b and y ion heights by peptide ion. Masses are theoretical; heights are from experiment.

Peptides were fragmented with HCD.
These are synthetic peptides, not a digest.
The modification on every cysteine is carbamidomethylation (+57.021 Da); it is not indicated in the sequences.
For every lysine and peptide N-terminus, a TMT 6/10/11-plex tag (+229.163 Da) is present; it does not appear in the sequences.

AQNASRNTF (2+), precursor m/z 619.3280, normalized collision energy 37
614.346, 100 "b4"
937.449, 96 "y8"
543.309, 95 "b3"
429.243, 91 "b6++"
701.378, 70 "b5"
301.207, 62 "b1"
536.788, 52 "b8++"
537.278, 44 "y4"
809.390, 44 "y7"
695.347, 35 "y6"
486.265, 29 "b7++"
267.134, 25 "y2"
166.086, 23 "y1"
624.310, 18 "y5"

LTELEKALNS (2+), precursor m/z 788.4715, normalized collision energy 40
343.254, 100 "b1"
573.345, 97 "b3"
586.868, 70 "b6++"
622.387, 68 "b7++"
815.471, 60 "b5"
686.429, 47 "b4"
444.302, 38 "b2"
735.950, 32 "b9++"
761.472, 27 "y5"
678.929, 26 "b8++"
890.514, 16 "y6"
1233.689, 14 "y9"
1003.599, 13 "y7"
1132.641, 8 "y8"
1172.729, 7 "b6"
220.093, 5 "y2"
1356.850, 5 "b8"
1243.766, 2 "b7"

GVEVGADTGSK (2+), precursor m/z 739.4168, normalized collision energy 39
515.303, 100 "b3"
621.377, 70 "y4"
287.192, 42 "b1"
386.260, 42 "b2"
857.457, 41 "b7"
864.462, 33 "y7"
614.371, 30 "b4"
376.276, 28 "y1"
520.329, 23 "y3"
671.393, 20 "b5"
963.531, 16 "y8"
736.404, 15 "y5"
463.308, 13 "y2"
742.430, 12 "b6"
1092.573, 10 "y9"
807.441, 8 "y6"
958.504, 5 "b8"
1015.526, 4 "b9"
1102.558, 3 "b10"
1191.642, 2 "y10"

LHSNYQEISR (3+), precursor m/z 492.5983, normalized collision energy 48
343.254, 100 "b1"
240.660, 39 "b2++"
175.119, 35 "y1"
480.313, 32 "b2"
375.235, 19 "y3"
504.278, 17 "y4"
262.151, 16 "y2"
284.176, 14 "b3++"
632.336, 11 "y5"
341.198, 8 "b4++"
567.345, 7 "b3"
681.388, 6 "b4"
422.729, 3 "b5++"
795.400, 3 "y6"
909.442, 1 "y7"

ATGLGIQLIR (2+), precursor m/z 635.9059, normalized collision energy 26
175.119, 100 "y1"
970.604, 55 "y9"
1096.693, 54 "b9"
870.525, 53 "b7"
983.609, 46 "b8"
301.207, 44 "b1"
869.557, 24 "y8"
629.382, 21 "b5"
402.255, 20 "b2"
742.466, 20 "b6"
572.361, 19 "b4"
699.451, 17 "y6"

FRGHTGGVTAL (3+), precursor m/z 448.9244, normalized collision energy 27
571.817, 100 "b9++"
607.336, 92 "b10++"
521.293, 49 "b8++"
132.102, 41 "y1"
203.139, 20 "y2"
471.759, 16 "b7++"
304.187, 2 "y3"
443.248, 2 "b6++"

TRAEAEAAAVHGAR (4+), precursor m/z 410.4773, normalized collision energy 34
515.280, 100 "b8++"
550.799, 61 "b9++"
479.761, 58 "b7++"
303.178, 55 "y3"
440.236, 53 "y4"
220.622, 49 "y4++"
444.243, 34 "b6++"
175.119, 15 "y1"
441.233, 10 "y9++"
539.305, 9 "y5"
1029.553, 8 "b8"
1100.590, 7 "b9"
958.516, 6 "b7"
600.333, 5 "b10++"
610.342, 5 "y6"
270.156, 4 "y5++"
344.203, 4 "b4++"
887.478, 4 "b6"
246.156, 3 "y2"
379.722, 3 "b5++"
681.379, 2 "y7"
305.675, 1 "y6++"
341.193, 1 "y7++"
376.712, 1 "y8++"
465.251, 1 "b12+++"
752.416, 1 "y8"

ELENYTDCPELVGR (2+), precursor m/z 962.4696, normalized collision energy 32
830.419, 100 "y7"
1094.520, 63 "b7"
359.213, 44 "b1"
601.339, 29 "b3"
444.293, 24 "y4"
472.297, 21 "b2"
715.382, 21 "b4"
1254.551, 21 "b8"
1323.600, 21 "y11"
331.209, 18 "y3"
1565.726, 18 "y13"
670.388, 17 "y6"
878.446, 17 "b5"
175.119, 15 "y1"
1452.642, 15 "y12"
1046.494, 13 "y9"
1209.557, 13 "y10"
979.493, 11 "b6"
1480.646, 11 "b10"
232.140, 9 "y2"
945.446, 9 "y8"
573.336, 8 "y5"
1749.820, 6 "b13"
1593.730, 4 "b11"
1692.799, 3 "b12"

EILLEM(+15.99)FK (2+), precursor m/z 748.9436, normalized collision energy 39
359.213, 100 "b1"
585.381, 84 "b3"
472.297, 79 "b2"
698.465, 52 "b4"
827.508, 47 "b5"
376.276, 37 "y1"
523.344, 31 "y2"
670.380, 6 "y3"
912.506, 5 "y5"
1025.590, 4 "y6"
974.543, 2 "b6"
1138.674, 2 "y7"
1121.611, 1 "b7"

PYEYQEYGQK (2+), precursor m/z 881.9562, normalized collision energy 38
619.329, 100 "b3"
561.356, 72 "y3"
376.276, 70 "y1"
724.419, 60 "y4"
1039.493, 46 "b6"
490.286, 44 "b2"
782.392, 42 "b4"
910.451, 37 "b5"
853.462, 26 "y5"
504.334, 24 "y2"
1144.584, 19 "y7"
981.520, 17 "y6"
1202.557, 12 "b7"
1259.578, 9 "b8"
1273.626, 8 "y8"
327.223, 6 "b1"
1387.637, 6 "b9"

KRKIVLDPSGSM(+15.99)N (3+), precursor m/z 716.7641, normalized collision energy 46
771.029, 100 "b7++"
133.061, 36 "y1"
656.973, 26 "b5++"
280.096, 16 "y2"
713.515, 13 "b6++"
607.439, 11 "b4++"
550.897, 7 "b3++"
587.428, 7 "b1"
372.268, 4 "b2++"
743.529, 4 "b2"
1312.940, 4 "b5"
367.128, 3 "y3"
891.582, 3 "b10++"

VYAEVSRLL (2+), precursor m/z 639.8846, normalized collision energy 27
517.795, 100 "b7++"
329.239, 90 "b1"
574.337, 50 "b8++"
692.382, 48 "b4"
587.388, 42 "y5"
950.531, 37 "y8"
245.186, 16 "y2"
492.302, 14 "b2"
563.339, 14 "b3"
791.450, 14 "b5"
787.467, 11 "y7"
488.319, 6 "y4"
716.430, 6 "y6"
878.482, 4 "b6"
132.102, 3 "y1"
401.287, 3 "y3"

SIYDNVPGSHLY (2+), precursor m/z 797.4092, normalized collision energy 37
822.419, 100 "b5"
708.377, 67 "b4"
921.488, 64 "b6"
430.286, 24 "b2"
317.202, 17 "b1"
593.350, 15 "b3"
673.330, 15 "y6"
1162.594, 14 "b9"
432.224, 10 "y3"
1075.562, 8 "b8"
650.330, 5 "b10++"
295.165, 3 "y2"
519.256, 2 "y4"
576.278, 2 "y5"
1018.541, 2 "b7"
182.081, 1 "y1"

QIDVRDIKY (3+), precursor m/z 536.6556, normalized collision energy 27
511.813, 100 "y6++"
586.340, 44 "b3"
358.229, 1 "b1"
478.772, 1 "b6++"
539.339, 1 "y2"
652.423, 1 "y3"
767.450, 1 "y4"